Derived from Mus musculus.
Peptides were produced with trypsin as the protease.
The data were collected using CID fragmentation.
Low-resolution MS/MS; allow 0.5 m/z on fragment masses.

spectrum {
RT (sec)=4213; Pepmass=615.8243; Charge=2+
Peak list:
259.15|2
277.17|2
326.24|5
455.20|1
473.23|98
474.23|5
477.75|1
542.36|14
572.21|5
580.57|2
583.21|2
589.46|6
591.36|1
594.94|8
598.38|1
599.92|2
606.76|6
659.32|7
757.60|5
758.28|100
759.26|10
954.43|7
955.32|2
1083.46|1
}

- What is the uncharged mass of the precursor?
  First m/z − 1.00728, then × 2: 1229.634 Da.

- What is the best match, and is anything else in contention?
  [TMT6plex]-ENSVVPVEE
Match probability: 0.99

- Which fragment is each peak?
  277.17 → y2
473.23 → b2 or y4
542.36 → b3-H2O or b8^2+
572.21 → y5
606.76 → prec-H2O^2+
659.32 → b4
758.28 → y7
759.26 → y7 M+1
954.43 → b7
955.32 → b7 M+1
1083.46 → b8

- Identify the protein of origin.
  Sodium channel regulatory subunit beta-3 (Scn3b, Q8BHK2), residues 207 to 215.

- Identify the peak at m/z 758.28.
  m/z 758.28 is identified as y7, representing the last 7 residues (SVVPVEE), charge 1+.

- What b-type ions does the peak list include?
  b4, b7 and b8.

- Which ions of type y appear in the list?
  y2, y5 and y7.